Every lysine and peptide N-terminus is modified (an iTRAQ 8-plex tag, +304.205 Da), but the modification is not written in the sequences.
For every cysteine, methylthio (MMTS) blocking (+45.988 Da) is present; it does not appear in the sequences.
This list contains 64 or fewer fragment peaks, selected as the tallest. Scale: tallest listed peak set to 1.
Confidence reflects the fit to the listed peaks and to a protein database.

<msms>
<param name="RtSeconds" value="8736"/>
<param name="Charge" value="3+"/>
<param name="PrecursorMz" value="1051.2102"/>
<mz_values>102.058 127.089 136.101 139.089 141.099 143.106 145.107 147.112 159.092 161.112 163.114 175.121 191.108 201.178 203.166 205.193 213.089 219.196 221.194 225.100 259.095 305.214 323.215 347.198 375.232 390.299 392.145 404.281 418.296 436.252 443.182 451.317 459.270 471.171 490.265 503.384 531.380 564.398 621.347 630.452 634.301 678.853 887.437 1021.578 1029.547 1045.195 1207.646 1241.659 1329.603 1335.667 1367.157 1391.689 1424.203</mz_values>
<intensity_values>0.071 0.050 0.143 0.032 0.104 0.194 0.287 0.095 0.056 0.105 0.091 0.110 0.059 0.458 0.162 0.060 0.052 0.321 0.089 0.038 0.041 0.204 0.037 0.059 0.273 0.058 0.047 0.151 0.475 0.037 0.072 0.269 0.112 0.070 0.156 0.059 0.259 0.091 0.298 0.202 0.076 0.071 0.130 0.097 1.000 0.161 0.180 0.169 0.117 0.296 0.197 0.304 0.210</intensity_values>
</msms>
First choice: ILVFDEADQM[+15.9949]LAEDGFKDDSLR
How sure: 0.90
Molecular formula: C124[13C]14H219N33[15N]2O46S
Mass error: +2.6 ppm
Intensity explained: 35%
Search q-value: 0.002
Annotated peaks: 175.121 [y(1)], 305.214 [tag ion], 375.232 [y(3)], 390.299 [a(1)], 392.145 [internal FDE], 418.296 [b(1)], 490.265 [y(4)], 503.384 [a(2)], 531.380 [b(2)], 621.347 [y(8)(2+)], 630.452 [b(3)], 678.853 [y(9)(2+)], 1021.578 [b(6)], 1045.195 [precursor-18(3+)], 1207.646 [b(8)], 1241.659 [y(8)], 1424.203 [b(20)-17(2+)]

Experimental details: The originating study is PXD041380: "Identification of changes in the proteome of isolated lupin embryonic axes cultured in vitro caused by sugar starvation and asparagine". Organisms in this study: Lupinus albus and Lupinus mutabilis. Axes ground in liquid nitrogen, Tris buffer extraction, TCA/acetone precipitation, FASP digestion, iTRAQ 8plex labelling, pooled, high-pH reversed-phase fractionation (25 fractions), LC-MS/MS on Q Exactive. Sample details: material: embryonic axes; time: 96 h in vitro culture; medium: Heller medium. Peptides were generated by digestion with trypsin. Tandem mass spectra were obtained on Q Exactive.